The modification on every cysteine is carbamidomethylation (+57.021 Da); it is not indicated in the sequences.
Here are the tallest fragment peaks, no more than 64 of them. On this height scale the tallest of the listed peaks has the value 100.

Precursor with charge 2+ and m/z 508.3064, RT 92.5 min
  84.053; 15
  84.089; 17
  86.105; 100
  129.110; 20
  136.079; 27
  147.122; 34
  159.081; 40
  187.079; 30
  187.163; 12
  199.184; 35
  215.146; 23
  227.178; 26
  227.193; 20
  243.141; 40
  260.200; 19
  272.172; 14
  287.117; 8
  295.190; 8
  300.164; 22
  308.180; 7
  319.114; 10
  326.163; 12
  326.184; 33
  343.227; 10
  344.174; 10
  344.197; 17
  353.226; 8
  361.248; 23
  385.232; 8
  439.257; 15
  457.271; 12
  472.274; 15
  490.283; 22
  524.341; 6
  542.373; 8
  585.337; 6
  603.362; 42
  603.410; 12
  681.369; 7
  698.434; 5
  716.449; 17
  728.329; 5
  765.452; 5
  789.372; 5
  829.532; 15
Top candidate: DALILETLK
Chance of being right: 0.99
Modified residues: none | Calculated monoisotopic mass: 1014.5961 Da | Precursor mass error: +2.1 ppm | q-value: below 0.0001 | Observed mass: 1014.598 Da | Residues whose order the peaks leave open: D1-A2, L8-K9
Ion assignments:
a2: 159.081
b2: 187.079
y2: 260.200
b3: 300.164
y3-H2O: 343.227
y3: 361.248
ILET internal: 457.271
y4-H2O: 472.274
y4: 490.283
y5-H2O: 585.337
y5: 603.362
y6-H2O: 698.434
y6: 716.449
y7: 829.532

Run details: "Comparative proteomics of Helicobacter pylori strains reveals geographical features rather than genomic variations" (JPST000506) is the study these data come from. Experimental condition: organism: Helicobacter pylori. The proteins had been digested by trypsin.